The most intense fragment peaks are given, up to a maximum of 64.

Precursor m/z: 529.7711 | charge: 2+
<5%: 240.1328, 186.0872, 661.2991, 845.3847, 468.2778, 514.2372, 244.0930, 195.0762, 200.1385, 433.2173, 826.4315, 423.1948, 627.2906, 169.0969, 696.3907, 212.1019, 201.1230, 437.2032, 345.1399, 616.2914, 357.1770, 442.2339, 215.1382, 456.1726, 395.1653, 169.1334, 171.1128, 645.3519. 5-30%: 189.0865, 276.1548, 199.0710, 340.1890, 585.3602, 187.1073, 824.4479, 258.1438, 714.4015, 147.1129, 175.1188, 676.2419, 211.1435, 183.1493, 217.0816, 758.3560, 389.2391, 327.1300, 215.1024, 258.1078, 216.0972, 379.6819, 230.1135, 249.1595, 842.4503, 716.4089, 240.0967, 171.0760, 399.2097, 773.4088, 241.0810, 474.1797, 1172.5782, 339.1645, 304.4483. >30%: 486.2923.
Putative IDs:
1. DTQEVPLEK, 99%
Mods: none
Elemental formula: C45H75N11O18
Precursor error: -1.4 ppm
Explained intensity: 64%
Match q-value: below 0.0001
Neutral mass: 1057.528 Da
Residues whose order the peaks leave open: D1-T2
Ions assigned:
y1: 147.1129
int. PL-CO: 183.1493
a2: 189.0865
b2-H2O: 199.0710
int. PL: 211.1435
int. TQ-H2O: 212.1019
b2: 217.0816
int. TQ: 230.1135
int. QE-H2O: 240.0967
int. QE: 258.1078
y2-H2O: 258.1438
y2: 276.1548
b3-H2O: 327.1300
int. QEV-H2O: 339.1645
int. PLE: 340.1890
b3: 345.1399
int. QEV: 357.1770
y3: 389.2391
b4-H2O: 456.1726
y4-H2O: 468.2778
b4: 474.1797
y4: 486.2923
y5: 585.3602
y6-H2O: 696.3907
y6: 714.4015
y7-H2O: 824.4479

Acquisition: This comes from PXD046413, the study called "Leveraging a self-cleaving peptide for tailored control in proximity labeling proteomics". Organism of origin: Homo sapiens. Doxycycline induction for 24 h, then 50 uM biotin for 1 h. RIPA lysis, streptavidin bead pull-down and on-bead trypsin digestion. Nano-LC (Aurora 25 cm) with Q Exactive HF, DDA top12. The sample: material: cells; extract: streptavidin pull-down of biotinylated proteins. The protease used was trypsin. The spectra were recorded on Q Exactive HF. The software merged each recognised isotope cluster into one peak at charge 1.